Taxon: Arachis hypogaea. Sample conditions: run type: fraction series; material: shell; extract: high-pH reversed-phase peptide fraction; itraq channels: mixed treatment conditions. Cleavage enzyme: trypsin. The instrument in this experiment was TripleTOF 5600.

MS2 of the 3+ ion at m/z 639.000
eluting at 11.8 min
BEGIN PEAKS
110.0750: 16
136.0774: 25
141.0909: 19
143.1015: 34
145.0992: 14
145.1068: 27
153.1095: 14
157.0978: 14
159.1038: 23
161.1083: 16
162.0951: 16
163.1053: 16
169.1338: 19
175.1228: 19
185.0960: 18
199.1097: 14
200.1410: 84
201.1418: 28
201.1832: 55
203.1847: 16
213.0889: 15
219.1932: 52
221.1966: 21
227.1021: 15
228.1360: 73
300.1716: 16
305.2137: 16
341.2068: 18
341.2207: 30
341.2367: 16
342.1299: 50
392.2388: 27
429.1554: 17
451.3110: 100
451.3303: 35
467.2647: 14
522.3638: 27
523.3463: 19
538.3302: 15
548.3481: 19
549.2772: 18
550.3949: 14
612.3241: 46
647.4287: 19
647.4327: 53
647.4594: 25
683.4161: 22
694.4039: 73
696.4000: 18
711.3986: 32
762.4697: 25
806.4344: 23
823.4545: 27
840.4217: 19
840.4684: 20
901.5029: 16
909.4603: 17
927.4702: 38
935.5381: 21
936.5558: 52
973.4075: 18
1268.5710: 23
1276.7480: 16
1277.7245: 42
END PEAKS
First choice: [+304.2054]-SYGVESPEDPVK[+304.2054], 0.99
PTMs: an iTRAQ 8-plex tag on the N-terminus and an iTRAQ 8-plex tag on K12; Molecular formula: C71[13C]14H135N19[15N]2O28; Calculated monoisotopic mass: 1914.0196 Da; Bonds covered: 9 of 11; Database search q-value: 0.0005; From protein: Uncharacterized protein (DS421_19g652170, A0A6B9V819); Position in protein: 49-60; Species: Arachis hypogaea
Annotation: 136.0774: imm(Y); 392.2388: b1; 429.1554: int. SPED; 451.3110: y1; 550.3949: y2; 612.3241: b3; 647.4327: y3; 711.3986: b4; 762.4697: y4; 840.4217: b5; 909.4603: b6-H2O; 927.4702: b6; 1268.5710: b9